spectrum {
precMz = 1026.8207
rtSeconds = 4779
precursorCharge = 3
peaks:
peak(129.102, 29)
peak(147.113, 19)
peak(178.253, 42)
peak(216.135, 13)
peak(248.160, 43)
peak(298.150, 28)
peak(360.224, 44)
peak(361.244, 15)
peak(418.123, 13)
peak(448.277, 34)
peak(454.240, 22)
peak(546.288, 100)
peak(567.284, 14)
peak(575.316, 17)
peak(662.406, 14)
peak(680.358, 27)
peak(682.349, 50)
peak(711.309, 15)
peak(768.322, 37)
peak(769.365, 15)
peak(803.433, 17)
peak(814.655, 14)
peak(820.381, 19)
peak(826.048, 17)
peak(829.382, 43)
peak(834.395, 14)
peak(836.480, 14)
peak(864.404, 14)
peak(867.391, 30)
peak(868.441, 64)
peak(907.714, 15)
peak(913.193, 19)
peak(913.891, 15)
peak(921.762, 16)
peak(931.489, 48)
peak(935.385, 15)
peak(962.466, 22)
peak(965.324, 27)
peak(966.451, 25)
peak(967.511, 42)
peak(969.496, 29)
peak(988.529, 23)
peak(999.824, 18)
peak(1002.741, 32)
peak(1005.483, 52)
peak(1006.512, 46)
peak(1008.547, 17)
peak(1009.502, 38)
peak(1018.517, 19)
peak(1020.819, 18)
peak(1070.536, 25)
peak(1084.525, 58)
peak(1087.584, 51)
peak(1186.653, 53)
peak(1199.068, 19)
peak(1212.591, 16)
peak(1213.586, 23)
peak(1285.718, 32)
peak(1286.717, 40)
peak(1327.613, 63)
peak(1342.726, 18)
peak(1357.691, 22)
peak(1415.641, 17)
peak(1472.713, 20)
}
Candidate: (+26.02)-RDGVLDSVTDQDSKDSTYSM(+15.99)SSTLSLTK, 55%
Ion assignments: 147.11 = y1 | 248.16 = y2 | 361.24 = y3 | 448.28 = y4 | 662.41 = y6 | 836.48 = y8 | 1070.54 = y10 | 1199.07 = y22^2 | 298.15 = b2 | 454.24 = b4 | 682.35 = b6 | 868.44 = b8 | 969.50 = b9 | 1084.53 = b10 | 1212.59 = b11 | 1327.61 = b12 | 829.38 = b15^2 | 129.10 = y1-H2O | 1357.69 = y13-CH4SO | 1472.71 = y14-CH4SO | 820.38 = b15-H2O^2 | 1005.48 = precursor-CH4SO^3 | 1020.82 = precursor-H2O^3 | 1213.59 = b11 M+1

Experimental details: Recorded for this sample: organism: Saccharomyces cerevisiae. Protease: trypsin. Fragment ions were generated by HCD.